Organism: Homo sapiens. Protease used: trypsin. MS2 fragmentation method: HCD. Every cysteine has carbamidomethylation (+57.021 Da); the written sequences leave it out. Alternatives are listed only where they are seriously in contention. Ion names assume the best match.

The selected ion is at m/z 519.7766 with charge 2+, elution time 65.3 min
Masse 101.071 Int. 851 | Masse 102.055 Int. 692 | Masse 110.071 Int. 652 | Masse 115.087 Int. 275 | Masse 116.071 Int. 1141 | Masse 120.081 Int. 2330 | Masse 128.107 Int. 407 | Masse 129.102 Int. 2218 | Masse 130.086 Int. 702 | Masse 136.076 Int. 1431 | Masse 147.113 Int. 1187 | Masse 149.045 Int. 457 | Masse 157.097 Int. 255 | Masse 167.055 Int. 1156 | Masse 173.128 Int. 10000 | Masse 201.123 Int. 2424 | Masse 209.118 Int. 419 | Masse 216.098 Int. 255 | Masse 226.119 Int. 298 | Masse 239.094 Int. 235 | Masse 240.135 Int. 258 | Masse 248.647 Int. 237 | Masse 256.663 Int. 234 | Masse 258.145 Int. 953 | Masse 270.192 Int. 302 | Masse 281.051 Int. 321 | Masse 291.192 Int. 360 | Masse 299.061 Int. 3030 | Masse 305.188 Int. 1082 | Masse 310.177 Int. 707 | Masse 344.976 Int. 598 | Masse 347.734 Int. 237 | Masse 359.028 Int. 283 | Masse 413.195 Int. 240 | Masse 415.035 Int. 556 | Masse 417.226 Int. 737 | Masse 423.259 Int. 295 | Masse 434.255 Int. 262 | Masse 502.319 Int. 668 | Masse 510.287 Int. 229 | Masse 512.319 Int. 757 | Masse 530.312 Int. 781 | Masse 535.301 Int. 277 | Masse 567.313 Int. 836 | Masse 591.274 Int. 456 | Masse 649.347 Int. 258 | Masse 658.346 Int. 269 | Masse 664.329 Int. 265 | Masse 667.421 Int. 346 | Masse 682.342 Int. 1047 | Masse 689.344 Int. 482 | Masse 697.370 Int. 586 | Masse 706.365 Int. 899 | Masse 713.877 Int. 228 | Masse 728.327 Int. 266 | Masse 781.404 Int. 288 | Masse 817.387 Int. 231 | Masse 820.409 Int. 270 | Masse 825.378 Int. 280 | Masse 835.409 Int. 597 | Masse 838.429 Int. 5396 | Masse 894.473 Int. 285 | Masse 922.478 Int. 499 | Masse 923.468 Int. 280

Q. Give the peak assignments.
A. 147.11: y1 +K; 310.18: y2 +Y; 423.26: y3 +L; 510.29: y4 +S; 567.31: y5 +G; 682.34: y6 +D; 781.40: y7 +V; 838.43: y8 +G; 201.12: b2 +TV; 258.15: b3 +G; 129.10: y1-H2O; 130.09: y1-NH3; 664.33: y6-H2O; 240.14: b3-H2O; 173.13: a2; 157.10: internal VG; 136.08: imm(Y)

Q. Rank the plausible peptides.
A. TVGVDGSLYK (confidence 99%)

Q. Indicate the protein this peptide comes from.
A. Hexokinase-1 (HK1, P19367), residues 409 to 418.

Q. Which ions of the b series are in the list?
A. b2 and b3.

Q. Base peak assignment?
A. The annotation at m/z 173.128 is a2, which stands for the first 2 residues (TV), charge 1+, minus CO.